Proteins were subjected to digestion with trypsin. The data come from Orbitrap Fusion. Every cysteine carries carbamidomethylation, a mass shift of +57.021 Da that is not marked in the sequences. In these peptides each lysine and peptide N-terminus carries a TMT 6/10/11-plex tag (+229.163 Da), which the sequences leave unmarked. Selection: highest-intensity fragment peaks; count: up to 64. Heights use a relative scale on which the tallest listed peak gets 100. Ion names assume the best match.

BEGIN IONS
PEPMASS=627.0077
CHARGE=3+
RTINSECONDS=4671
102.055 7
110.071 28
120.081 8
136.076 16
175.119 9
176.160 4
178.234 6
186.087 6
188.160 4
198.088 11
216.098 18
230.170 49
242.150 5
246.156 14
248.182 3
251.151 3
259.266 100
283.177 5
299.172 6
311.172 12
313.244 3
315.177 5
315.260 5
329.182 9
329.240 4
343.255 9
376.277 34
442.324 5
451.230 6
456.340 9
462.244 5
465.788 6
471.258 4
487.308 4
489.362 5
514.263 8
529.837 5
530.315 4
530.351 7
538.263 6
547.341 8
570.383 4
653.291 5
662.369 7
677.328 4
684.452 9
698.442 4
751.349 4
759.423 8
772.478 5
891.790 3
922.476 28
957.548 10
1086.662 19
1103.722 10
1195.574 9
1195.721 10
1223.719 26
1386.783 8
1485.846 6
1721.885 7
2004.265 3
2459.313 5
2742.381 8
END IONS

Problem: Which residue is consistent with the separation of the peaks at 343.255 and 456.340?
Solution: Subtraction gives 113.085, which matches the residue mass of leucine or isoleucine (L/I) (113.084).

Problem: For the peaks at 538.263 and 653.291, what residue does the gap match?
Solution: The observed gap, 115.028, agrees with the residue mass of aspartate (D), 115.027.

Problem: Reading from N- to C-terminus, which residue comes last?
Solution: R = arginine.

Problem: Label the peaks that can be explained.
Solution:
102.06: Imm-E
136.08: Imm-Y
175.12: y1
230.17: tag ion
246.16: y2
315.26: a1
343.26: b1
456.34: b2
538.26: y4
653.29: y5
684.45: b4
922.48: y7
957.55: b7
1195.57: y10

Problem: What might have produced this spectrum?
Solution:
  LLIDGTDIRDYEAR (99%)

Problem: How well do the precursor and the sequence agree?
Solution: m/z (calc) = 627.0089; error = -2.0 ppm.

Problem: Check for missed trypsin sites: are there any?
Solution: 1: after R9.

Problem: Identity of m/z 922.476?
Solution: Identity of m/z 922.476: y7 - the last 7 residues (IRDYEAR), charge 1+.